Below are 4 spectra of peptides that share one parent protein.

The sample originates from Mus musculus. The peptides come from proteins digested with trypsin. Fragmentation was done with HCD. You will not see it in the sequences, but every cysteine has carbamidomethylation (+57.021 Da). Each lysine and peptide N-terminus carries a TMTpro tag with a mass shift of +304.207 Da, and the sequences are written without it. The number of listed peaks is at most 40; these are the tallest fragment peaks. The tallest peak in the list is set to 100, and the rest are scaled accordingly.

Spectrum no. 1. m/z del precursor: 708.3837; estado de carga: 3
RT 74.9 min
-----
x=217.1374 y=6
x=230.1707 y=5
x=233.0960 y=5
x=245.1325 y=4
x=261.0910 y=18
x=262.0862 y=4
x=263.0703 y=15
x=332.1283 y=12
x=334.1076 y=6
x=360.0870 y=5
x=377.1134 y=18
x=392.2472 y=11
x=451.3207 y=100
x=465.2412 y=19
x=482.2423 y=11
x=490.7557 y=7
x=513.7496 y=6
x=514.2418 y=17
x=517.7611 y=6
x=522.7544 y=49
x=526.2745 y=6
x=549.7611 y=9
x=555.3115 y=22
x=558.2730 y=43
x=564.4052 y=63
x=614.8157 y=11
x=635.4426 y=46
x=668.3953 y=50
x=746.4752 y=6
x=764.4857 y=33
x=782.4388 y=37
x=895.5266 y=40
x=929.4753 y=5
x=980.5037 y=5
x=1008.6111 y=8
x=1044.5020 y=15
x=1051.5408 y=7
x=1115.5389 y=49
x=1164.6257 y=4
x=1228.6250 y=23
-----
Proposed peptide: SYLNM(+15.99)DAIMEAIK
Probability correct: 99%
Interpreted peaks: 217.1374 -> internal-IM-CO | 233.0960 -> internal-ME-CO | 245.1325 -> internal-IM | 261.0910 -> internal-ME | 262.0862 -> internal-NM(+15.99) | 263.0703 -> internal-M(+15.99)D | 332.1283 -> internal-MEA | 334.1076 -> internal-M(+15.99)DA | 377.1134 -> internal-NM(+15.99)D | 392.2472 -> b1+ | 451.3207 -> y1+ | 555.3115 -> b2+ | 564.4052 -> y2+ | 635.4426 -> y3+ | 668.3953 -> b3+ | 746.4752 -> y4-H2O+ | 764.4857 -> y4+ | 782.4388 -> b4+ | 895.5266 -> y5+ | 929.4753 -> b5+ | 980.5037 -> b6-CH4SO+ | 1008.6111 -> y6+ | 1044.5020 -> b6+ | 1051.5408 -> b7-CH4SO+ | 1115.5389 -> b7+ | 1164.6257 -> b8-CH4SO+ | 1228.6250 -> b8+

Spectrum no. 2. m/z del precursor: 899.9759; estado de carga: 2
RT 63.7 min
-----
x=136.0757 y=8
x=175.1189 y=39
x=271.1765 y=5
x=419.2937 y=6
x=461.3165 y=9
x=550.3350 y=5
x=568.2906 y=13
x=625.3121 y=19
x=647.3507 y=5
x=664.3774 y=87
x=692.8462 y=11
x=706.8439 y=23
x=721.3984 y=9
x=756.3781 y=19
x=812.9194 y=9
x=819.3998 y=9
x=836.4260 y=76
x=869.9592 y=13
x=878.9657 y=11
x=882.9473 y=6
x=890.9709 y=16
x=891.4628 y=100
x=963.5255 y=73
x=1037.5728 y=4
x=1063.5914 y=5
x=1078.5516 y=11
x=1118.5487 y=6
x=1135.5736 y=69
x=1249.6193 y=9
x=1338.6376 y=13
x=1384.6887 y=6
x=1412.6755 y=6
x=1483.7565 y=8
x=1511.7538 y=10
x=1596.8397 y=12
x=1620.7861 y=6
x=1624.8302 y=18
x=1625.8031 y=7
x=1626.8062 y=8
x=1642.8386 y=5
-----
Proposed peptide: RMEDALDNYVIR
Probability correct: 99%
Interpreted peaks: 136.0757 -> imm(Y) | 175.1189 -> y1+ | 271.1765 -> y2-NH3+ | 461.3165 -> b1+ | 550.3350 -> y4+ | 568.2906 -> b7++ | 625.3121 -> b8++ | 647.3507 -> y5-NH3+ | 664.3774 -> y5+ | 706.8439 -> b9++ | 721.3984 -> b3+ | 756.3781 -> b10++ | 812.9194 -> b11++ | 819.3998 -> b4-NH3+ | 836.4260 -> b4+ | 890.9709 -> parent-H2O++ | 891.4628 -> parent-NH3++ | 963.5255 -> y8+ | 1078.5516 -> y9+ | 1118.5487 -> b7-NH3+ | 1135.5736 -> b7+ | 1249.6193 -> b8+ | 1338.6376 -> y11+ | 1384.6887 -> a9+ | 1412.6755 -> b9+ | 1483.7565 -> a10+ | 1511.7538 -> b10+ | 1596.8397 -> a11+ | 1624.8302 -> b11+

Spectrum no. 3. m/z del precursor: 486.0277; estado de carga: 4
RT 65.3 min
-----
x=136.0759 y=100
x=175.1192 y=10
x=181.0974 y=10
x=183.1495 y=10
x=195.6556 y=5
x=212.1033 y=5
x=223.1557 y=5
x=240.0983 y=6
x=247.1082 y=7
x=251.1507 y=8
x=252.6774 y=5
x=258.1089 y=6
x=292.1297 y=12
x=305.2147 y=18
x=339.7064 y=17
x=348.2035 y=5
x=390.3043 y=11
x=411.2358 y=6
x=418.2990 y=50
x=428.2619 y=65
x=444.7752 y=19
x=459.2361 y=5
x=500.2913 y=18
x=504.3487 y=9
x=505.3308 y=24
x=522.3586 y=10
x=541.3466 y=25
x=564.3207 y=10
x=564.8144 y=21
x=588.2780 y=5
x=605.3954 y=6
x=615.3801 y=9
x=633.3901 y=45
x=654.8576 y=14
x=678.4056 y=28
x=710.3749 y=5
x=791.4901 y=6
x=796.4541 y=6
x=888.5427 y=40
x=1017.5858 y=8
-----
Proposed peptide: LSQYQEPIHLPGVR
Probability correct: 99%
Interpreted peaks: 136.0759 -> imm(Y) | 175.1192 -> y1+ | 223.1557 -> internal-IH-CO | 240.0983 -> internal-QE-H2O | 251.1507 -> internal-IH | 258.1089 -> internal-QE | 292.1297 -> internal-QY | 305.2147 -> whole tag | 339.7064 -> y6++ | 348.2035 -> internal-PIH | 390.3043 -> a1+ | 411.2358 -> y4-NH3+ | 418.2990 -> b1+ | 428.2619 -> y4+ | 444.7752 -> y8++ | 500.2913 -> y9-H2O++ | 505.3308 -> b2+ | 541.3466 -> y5+ | 564.3207 -> y10-H2O++ | 564.8144 -> y10-NH3++ | 605.3954 -> a3+ | 615.3801 -> b3-H2O+ | 633.3901 -> b3+ | 654.8576 -> y11++ | 678.4056 -> y6+ | 710.3749 -> y12-NH3++ | 791.4901 -> y7+ | 796.4541 -> b4+ | 888.5427 -> y8+ | 1017.5858 -> y9+

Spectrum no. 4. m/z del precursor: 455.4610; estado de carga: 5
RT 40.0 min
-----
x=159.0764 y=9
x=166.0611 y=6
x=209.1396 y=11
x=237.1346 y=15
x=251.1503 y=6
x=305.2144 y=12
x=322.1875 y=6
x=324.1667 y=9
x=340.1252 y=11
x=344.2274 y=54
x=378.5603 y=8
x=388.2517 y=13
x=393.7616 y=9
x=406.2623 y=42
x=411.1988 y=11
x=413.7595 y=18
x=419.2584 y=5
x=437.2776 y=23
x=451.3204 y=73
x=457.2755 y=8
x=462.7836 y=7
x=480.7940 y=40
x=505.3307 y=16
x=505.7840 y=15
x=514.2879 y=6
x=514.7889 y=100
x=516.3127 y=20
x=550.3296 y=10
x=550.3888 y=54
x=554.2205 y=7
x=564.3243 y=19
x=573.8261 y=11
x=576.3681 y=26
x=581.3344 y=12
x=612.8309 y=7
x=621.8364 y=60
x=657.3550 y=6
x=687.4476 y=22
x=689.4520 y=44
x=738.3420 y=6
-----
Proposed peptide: TVAIHSDVDASSVHVK
Probability correct: 99%
Interpreted peaks: 159.0764 -> internal-AS | 209.1396 -> internal-VH-CO | 237.1346 -> internal-VH | 251.1503 -> internal-IH | 305.2144 -> whole tag | 322.1875 -> internal-AIH | 324.1667 -> internal-SVH | 340.1252 -> internal-HSD | 344.2274 -> y3++ | 393.7616 -> y4++ | 406.2623 -> b1+ | 411.1988 -> internal-SSVH | 413.7595 -> b5++ | 437.2776 -> y5++ | 451.3204 -> y1+ | 457.2755 -> b6++ | 480.7940 -> y6++ | 505.3307 -> b2+ | 505.7840 -> b7-H2O++ | 514.7889 -> b7++ | 516.3127 -> y7++ | 550.3888 -> y2+ | 564.3243 -> b8++ | 573.8261 -> y8++ | 576.3681 -> b3+ | 612.8309 -> b9-H2O++ | 621.8364 -> b9++ | 657.3550 -> b10++ | 687.4476 -> y3+ | 689.4520 -> b4+

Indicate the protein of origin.
Propionyl-CoA carboxylase alpha chain, mitochondrial (Pcca, Q91ZA3).

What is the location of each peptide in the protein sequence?
TVAIHSDVDASSVHVK (85-100), SYLNMDAIMEAIK (116-128), LSQYQEPIHLPGVR (413-426), RMEDALDNYVIR (461-472).

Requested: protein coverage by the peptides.
Coverage 8% (55/724 residues).